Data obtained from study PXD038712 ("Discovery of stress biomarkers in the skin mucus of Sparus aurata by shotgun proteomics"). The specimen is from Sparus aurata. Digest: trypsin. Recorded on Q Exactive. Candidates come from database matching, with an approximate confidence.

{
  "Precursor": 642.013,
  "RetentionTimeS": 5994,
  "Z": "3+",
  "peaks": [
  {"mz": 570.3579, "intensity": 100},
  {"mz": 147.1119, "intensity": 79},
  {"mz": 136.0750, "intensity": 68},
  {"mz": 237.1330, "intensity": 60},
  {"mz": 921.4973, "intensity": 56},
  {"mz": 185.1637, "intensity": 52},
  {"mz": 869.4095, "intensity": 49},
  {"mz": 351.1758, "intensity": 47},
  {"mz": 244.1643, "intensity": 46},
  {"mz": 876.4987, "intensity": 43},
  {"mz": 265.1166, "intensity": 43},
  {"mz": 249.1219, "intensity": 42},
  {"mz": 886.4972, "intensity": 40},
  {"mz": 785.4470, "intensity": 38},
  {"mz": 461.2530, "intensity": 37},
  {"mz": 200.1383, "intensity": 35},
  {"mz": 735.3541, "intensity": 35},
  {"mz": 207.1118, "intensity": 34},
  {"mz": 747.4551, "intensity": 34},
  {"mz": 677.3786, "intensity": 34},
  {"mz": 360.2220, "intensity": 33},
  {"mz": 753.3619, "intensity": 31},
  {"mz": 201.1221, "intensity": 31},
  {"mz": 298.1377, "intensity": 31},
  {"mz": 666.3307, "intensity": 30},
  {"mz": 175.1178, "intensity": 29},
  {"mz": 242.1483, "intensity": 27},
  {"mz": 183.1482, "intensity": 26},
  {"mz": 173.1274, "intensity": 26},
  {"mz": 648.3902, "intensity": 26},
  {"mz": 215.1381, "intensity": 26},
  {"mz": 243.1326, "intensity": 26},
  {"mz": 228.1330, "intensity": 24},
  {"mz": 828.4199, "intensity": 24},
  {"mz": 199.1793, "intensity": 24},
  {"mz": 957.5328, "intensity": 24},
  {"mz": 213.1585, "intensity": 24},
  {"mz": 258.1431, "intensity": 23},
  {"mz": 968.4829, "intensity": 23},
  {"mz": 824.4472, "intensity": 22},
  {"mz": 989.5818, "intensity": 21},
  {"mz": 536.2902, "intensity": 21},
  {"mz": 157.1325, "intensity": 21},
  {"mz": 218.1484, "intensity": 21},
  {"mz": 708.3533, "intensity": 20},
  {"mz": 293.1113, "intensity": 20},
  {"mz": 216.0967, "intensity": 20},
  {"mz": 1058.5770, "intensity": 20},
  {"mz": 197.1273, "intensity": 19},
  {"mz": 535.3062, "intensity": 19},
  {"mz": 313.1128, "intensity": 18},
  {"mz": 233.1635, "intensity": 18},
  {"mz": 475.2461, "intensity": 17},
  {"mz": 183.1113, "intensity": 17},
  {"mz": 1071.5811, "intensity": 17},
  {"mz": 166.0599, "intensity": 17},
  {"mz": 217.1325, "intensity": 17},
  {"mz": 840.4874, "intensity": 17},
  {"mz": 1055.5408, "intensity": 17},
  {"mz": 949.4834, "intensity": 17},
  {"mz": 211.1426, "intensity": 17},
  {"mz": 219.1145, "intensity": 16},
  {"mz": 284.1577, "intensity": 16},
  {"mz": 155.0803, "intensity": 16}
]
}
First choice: VHNPFASLTATSQPIAAAK (confidence 99%)
Theoretical neutral mass: 1923.0214 Da; Matched intensity: 34%; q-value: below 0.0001; Organism: Sparus aurata; Stretches of unproven order: V1-H2, P4-A6, S12-Q13, P14-I15
Ions assigned: 570.3579: y6 | 147.1119: y1 | 237.1330: b2 | 351.1758: b3 | 886.4972: y9 | 785.4470: y8 | 200.1383: y2-H2O | 735.3541: b7-H2O | 360.2220: y4 | 753.3619: b7 | 201.1221: y2-NH3 | 666.3307: b6 | 957.5328: y10 | 218.1484: y2 | 1058.5770: y11 | 475.2461: b9-H2O^2+ | 949.4834: b9-H2O